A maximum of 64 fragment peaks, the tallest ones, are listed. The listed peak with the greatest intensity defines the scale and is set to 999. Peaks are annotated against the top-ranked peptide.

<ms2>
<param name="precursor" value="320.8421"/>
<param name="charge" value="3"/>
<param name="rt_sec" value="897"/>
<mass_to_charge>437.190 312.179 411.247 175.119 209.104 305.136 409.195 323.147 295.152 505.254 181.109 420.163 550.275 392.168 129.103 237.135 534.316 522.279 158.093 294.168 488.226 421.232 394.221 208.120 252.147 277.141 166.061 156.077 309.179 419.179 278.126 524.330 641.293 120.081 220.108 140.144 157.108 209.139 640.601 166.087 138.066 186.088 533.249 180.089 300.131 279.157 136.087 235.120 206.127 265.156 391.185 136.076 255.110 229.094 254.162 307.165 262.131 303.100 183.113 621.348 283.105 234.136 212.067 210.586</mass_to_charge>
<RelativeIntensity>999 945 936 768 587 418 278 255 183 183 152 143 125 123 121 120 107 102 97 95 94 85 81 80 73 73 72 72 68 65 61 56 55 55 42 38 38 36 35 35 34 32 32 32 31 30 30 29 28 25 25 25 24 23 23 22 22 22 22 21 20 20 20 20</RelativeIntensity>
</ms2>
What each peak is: 157.11 -> y1-18, 158.09 -> y1-17, 175.12 -> y1, 181.11 -> a2, 186.09 -> int. AN, 206.13 -> y3(2+), 209.10 -> b2, 209.14 -> int. VH-28, 210.59 -> b4-17(2+), 229.09 -> int. NN, 237.14 -> int. VH, 294.17 -> y2-18, 295.15 -> a3, 300.13 -> int. ANN, 305.14 -> b3-18, 312.18 -> y2, 323.15 -> b3, 394.22 -> y3-17, 409.20 -> a4, 411.25 -> y3, 419.18 -> b4-18, 420.16 -> b4-17, 437.19 -> b4, 522.28 -> a5, 524.33 -> y4, 533.25 -> b5-17, 550.28 -> b5, 621.35 -> y5-17
Top candidate: HANNIVHR
How sure: firm, 99%
Mods: none | Error: -0.5 ppm | Share of listed intensity explained: 78% | Backbone bonds with an ion: 6 of 7 | Residues whose order the peaks leave open: H1-A2

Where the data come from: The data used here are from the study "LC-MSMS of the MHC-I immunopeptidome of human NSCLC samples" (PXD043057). Species: Homo sapiens. Sample conditions: material: lung tumor tissue; clinical group: non-small cell lung carcinoma; extract: MHC class I immunoprecipitation (W6/32), eluted peptides. Sample preparation did not include digestion with a protease. These spectra were measured on orbitrap.